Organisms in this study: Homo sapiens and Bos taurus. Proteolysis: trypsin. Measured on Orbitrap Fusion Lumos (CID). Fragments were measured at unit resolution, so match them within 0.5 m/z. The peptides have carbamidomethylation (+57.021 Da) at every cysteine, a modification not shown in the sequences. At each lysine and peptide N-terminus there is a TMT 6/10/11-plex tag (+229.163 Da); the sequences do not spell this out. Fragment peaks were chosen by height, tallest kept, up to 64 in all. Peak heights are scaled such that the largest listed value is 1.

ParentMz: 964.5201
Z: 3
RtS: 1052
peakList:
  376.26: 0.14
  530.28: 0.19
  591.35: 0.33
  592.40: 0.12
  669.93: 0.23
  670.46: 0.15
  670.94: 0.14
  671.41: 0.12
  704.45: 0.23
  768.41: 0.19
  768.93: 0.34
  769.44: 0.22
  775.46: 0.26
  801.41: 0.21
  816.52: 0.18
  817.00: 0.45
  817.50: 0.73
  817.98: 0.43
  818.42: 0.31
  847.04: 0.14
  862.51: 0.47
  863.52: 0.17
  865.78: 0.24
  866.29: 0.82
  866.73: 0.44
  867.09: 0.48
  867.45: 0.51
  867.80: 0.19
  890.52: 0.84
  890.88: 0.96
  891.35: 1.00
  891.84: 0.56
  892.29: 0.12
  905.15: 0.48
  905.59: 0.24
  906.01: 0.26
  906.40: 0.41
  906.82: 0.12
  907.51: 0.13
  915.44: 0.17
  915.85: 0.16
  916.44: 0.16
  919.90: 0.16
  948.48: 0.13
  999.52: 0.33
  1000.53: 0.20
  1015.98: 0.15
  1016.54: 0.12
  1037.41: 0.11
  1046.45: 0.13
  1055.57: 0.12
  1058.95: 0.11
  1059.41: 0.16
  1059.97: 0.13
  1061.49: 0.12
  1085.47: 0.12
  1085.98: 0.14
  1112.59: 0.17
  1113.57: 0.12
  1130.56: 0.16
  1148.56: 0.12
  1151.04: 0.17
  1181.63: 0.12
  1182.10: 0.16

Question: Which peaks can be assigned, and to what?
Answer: 376.26 y1 | 591.35 y4 | 704.45 y5 | 775.46 y6 | 862.51 y7 | 999.52 y8 | 1112.59 y9 | 1182.10 y20^2 | 530.28 b3 | 801.41 b6 | 948.48 b7 | 1061.49 b8 | 1148.56 b9 | 890.88 b14^2 | 1015.98 b16^2 | 1058.95 b17^2 | 1151.04 b19^2 | 1130.56 b9-H2O | 592.40 y4 M+1 | 863.52 y7 M+1 | 1000.53 y8 M+1 | 1113.57 y9 M+1

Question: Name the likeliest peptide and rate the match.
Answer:
1. QGDGVDFLSWFLNALHSALGGTK (99%)